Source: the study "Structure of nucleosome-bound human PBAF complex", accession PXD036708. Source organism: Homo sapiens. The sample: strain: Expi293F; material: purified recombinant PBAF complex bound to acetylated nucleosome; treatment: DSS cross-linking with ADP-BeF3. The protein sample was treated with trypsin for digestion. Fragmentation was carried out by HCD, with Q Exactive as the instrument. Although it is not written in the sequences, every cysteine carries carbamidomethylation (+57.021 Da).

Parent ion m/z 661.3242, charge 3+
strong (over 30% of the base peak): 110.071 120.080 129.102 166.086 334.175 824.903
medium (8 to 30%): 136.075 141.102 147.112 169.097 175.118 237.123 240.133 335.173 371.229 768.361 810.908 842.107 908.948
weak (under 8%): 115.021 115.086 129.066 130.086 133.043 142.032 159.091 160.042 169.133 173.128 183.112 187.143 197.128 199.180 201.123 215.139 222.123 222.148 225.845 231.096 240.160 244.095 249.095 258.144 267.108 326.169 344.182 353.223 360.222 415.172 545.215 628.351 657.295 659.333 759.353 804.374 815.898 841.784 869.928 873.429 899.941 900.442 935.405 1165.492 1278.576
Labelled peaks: 166.086 y1 +F | 237.123 y2 +A | 334.175 y3 +P | 258.144 b2 +EK | 371.229 b3 +L | 768.361 b12^2 | 824.903 b13^2 +I | 873.429 b14^2 +P | 908.948 b15^2 +A | 240.133 b2-H2O | 759.353 b12-H2O^2 | 815.898 b13-H2O^2 | 899.941 b15-H2O^2 | 900.442 b15-NH3^2 | 141.102 internal-PA-CO | 169.097 internal-PA | 187.143 internal-LT-CO | 197.128 internal-LT-H2O | 215.139 internal-LT | 231.096 internal-TE | 249.095 internal-EH-H2O | 267.108 internal-EH | 326.169 internal-LTE-H2O | 344.182 internal-LTE | 415.172 internal-HYN | 545.215 internal-MFEH | 110.071 immonium H | 120.080 immonium F | 136.075 immonium Y
Candidates:
1) EKLTELMFEHYNIPAF (fair, 80%)
2) another sequence or form (speculative, 20%)
Measured neutral mass: 1980.951 Da